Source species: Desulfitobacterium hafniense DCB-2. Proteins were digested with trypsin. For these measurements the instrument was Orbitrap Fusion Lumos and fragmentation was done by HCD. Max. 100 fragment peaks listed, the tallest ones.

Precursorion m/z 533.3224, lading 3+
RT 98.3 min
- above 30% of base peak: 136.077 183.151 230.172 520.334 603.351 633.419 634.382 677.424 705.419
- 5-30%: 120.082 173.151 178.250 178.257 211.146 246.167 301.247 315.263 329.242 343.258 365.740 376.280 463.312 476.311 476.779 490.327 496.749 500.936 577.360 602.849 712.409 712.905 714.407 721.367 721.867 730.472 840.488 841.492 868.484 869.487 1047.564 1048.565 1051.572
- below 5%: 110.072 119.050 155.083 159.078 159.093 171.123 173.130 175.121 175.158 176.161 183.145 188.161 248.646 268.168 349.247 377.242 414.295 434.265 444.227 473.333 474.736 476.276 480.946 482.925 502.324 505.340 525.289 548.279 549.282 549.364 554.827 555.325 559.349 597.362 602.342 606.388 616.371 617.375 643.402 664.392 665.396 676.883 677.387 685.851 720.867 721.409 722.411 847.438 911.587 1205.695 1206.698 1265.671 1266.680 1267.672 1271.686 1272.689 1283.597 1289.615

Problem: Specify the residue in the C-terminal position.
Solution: Lysine (K)

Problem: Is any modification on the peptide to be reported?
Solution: Yes. Modification entry: a TMT 6/10/11-plex tag on the N-terminus and a TMT 6/10/11-plex tag on K11.

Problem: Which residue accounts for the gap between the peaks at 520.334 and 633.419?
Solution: The gap equals 113.085 and corresponds to leucine or isoleucine (L/I), which has a residue mass of 113.084.

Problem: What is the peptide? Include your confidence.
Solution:
1. (+229.16)-IFSGAYPLGSK(+229.16): near certain

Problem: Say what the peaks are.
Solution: Imm-F = 120.082, Imm-Y = 136.077, internal PL-CO = 183.151, internal PL = 211.146, tag ion = 230.172, internal PLG = 268.168, a1 = 315.263, b1 = 343.258, y5++ = 365.740, y1 = 376.280, y2 = 463.312, b2 = 490.327, y3-H2O = 502.324, y3 = 520.334, a3 = 549.364, b3-H2O = 559.349, b3 = 577.360, a4 = 606.388, b4-H2O = 616.371, y4 = 633.419, b4 = 634.382, a5 = 677.424, b5 = 705.419, y5 = 730.472, a6 = 840.488, a6 isotope = 841.492, b6 = 868.484, b6 isotope = 869.487

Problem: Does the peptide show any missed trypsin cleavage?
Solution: There are none.

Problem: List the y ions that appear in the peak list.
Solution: y1, y2, y3, y4 and y5.

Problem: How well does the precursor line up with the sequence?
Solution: The m/z calculates to 533.3167, so the error is +10.8 ppm.

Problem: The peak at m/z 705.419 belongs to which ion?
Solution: At m/z 705.419: b5, corresponding to the first 5 residues (IFSGA), charge 1+.